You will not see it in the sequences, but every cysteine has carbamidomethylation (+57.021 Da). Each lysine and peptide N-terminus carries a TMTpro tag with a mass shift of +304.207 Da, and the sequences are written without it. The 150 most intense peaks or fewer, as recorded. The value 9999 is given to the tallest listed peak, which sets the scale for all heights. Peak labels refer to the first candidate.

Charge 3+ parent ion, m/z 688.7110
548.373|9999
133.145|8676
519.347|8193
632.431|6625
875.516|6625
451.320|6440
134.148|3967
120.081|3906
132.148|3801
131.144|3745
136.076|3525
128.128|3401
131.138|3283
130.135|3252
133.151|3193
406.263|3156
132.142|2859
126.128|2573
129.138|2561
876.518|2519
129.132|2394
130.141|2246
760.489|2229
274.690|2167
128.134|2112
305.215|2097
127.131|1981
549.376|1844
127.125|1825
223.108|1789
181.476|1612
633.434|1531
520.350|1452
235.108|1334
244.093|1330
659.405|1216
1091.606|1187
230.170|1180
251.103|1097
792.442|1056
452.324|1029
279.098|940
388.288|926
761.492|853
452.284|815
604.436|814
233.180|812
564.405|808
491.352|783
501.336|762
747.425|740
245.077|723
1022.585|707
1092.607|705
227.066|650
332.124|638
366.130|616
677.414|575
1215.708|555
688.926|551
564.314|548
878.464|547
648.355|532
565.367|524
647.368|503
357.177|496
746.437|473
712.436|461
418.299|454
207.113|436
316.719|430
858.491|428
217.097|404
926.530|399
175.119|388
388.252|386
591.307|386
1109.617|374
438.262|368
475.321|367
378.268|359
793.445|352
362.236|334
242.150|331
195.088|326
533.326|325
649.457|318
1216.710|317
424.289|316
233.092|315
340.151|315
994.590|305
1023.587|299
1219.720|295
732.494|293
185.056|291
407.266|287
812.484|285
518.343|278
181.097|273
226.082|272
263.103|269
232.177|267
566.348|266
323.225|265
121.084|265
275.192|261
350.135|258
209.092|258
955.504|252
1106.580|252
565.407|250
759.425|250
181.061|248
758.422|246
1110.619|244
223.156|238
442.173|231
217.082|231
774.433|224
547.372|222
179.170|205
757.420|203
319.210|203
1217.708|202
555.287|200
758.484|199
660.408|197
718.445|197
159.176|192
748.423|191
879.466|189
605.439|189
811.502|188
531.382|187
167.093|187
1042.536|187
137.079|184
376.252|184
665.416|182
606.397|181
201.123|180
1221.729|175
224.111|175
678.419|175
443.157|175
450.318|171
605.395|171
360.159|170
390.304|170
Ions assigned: y1 +K 451.320 | y2 +P 548.373 | y2^2 274.690 | y3 +E 677.414 | y4 +D 792.442 | y5 +Y 955.504 | y6 +S 1042.536 | b1 +T 406.263 | b2 +L 519.347 | b3 +L 632.431 | b4 +Q 760.489 | b5 +D 875.516 | b6 +F 1022.585 | b7 +S 1109.617 | y3-H2O 659.405 | y4-H2O 774.433 | b2-H2O 501.336 | b5-NH3 858.491 | b7-H2O 1091.606 | a1 378.268 | a2 491.352 | a3 604.436 | a4 732.494 | a6 994.590 | internal-FS-CO 207.113 | internal-DE-CO 217.082 | internal-FS-H2O 217.097 | internal-SY-CO 223.108 | internal-DE-H2O 227.066 | internal-SY-H2O 233.092 | internal-FS 235.108 | internal-LQ 242.150 | internal-QD 244.093 | internal-DE 245.077 | internal-SY 251.103 | internal-DF 263.103 | internal-YD 279.098 | internal-DFS-H2O 332.124 | internal-DFS 350.135 | internal-LQD 357.177 | internal-SYD 366.130 | imm F 120.081 | imm Y 136.076 | tag ion 305.215 | reporter ion 126.128 | reporter ion 127.125 | reporter ion 127.131 | reporter ion 128.128 | reporter ion 128.134 | reporter ion 129.132 | reporter ion 129.138 | reporter ion 130.135 | reporter ion 130.141 | reporter ion 131.138 | reporter ion 131.144 | reporter ion 132.142 | reporter ion 132.148 | reporter ion 133.145 | reporter ion 133.151 | reporter ion 134.148 | imm F 13C 121.084 | imm Y 13C 137.079 | internal-SY-CO 13C 224.111 | y2^2 13C 275.192 | b1 13C 407.266 | y1 13C 452.324 | b2 13C 520.350 | y2 13C 549.376 | a3 13C 605.439 | b3 13C 633.434 | y3-H2O 13C 660.408 | y3 13C 678.419 | b4 13C 761.492 | y4 13C 793.445 | b5 13C 876.518 | b6 13C 1023.587 | b7-H2O 13C 1092.607 | b7 13C 1110.619
Best candidate: TLLQDFSYDEPK
Confidence: confident
Could also be: none
Mods: only the fixed ones
Precursor mass error: +1.9 ppm
Backbone bonds with an ion: 11 of 11
Source protein: Arf-GAP with coiled-coil, ANK repeat and PH domain-containing protein (Acap3, Q6NXL5)
Residues: 247-258
Species: Mus musculus
Measured neutral mass: 2063.111 Da

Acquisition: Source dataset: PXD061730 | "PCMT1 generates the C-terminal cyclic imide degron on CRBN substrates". Species listed for the study: Homo sapiens and Mus musculus. The sample: run type: fraction series; material: hippocampus; tmt channels: wild type and Crbn knockout mice (4 each); fraction: 7. Proteolytic enzyme: trypsin. Spectra were recorded on Orbitrap Eclipse using HCD fragmentation.